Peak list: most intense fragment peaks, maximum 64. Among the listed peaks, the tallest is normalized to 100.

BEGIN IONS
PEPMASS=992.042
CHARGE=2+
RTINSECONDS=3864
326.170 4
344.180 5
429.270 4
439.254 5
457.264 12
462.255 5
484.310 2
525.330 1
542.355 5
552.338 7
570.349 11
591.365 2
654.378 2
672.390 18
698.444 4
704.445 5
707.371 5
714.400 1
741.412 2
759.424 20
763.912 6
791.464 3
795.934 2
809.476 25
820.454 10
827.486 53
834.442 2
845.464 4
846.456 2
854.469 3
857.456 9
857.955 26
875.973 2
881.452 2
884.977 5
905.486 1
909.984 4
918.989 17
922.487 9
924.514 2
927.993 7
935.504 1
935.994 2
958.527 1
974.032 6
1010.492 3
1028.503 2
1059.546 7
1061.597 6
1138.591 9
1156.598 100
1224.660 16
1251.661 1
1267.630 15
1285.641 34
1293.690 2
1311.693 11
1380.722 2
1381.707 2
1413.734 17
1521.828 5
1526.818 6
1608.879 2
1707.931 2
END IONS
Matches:
  LTEILKQ[Deamidated]PHYSPISVEK [confident]
Modified residues: deamidation on Q7 | Theoretical neutral mass: 1982.0724 Da | Share of listed intensity explained: 85% | Backbone bonds with an ion: 14 of 16 | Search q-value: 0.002 | Order not shown by the fragments: P12-I13, S14-V15
Fragment assignments:
| m/z | ion |
|---|---|
| 326.17 | b(3)-H2O+ |
| 344.18 | b(3)+ |
| 429.27 | a(4)+ |
| 439.25 | b(4)-H2O+ |
| 457.26 | b(4)+ |
| 462.26 | y(4)+ |
| 484.31 | int EILK |
| 542.36 | a(5)+ |
| 552.34 | b(5)-H2O+ |
| 570.35 | b(5)+ |
| 654.38 | y(6)-H2O+ |
| 672.39 | y(6)+ |
| 698.44 | b(6)+ |
| 707.37 | y(12)++ |
| 741.41 | y(7)-H2O+ |
| 759.42 | y(7)+ |
| 763.91 | y(13)++ |
| 795.93 | b(14)-H2O++ |
| 809.48 | b(7)-H2O+ |
| 820.45 | y(14)++ |
| 827.49 | b(7)+ |
| 845.46 | b(15)-H2O++ |
| 854.47 | b(15)++ |
| 875.97 | y(15)-H2O++ |
| 884.98 | y(15)++ |
| 909.98 | b(16)-H2O++ |
| 918.99 | b(16)++ |
| 922.49 | y(8)+ |
| 935.50 | y(16)++ |
| 1059.55 | y(9)+ |
| 1061.60 | b(9)+ |
| 1138.59 | y(10)-H2O+ |
| 1156.60 | y(10)+ |
| 1224.66 | b(10)+ |
| 1267.63 | y(11)-H2O+ |
| 1285.64 | y(11)+ |
| 1293.69 | b(11)-H2O+ |
| 1311.69 | b(11)+ |
| 1413.73 | y(12)+ |
| 1521.83 | b(13)+ |
| 1526.82 | y(13)+ |
| 1707.93 | b(15)+ |

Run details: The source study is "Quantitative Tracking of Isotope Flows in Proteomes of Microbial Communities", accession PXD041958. Sample details: organism: acid mine drainage microbial community; material: biofilm; time: time point 0; setting: laboratory bioreactor, 40 °C, aerobic. Protein cleavage by trypsin. The instrument was LTQ Orbitrap Velos, and the fragmentation method was CID.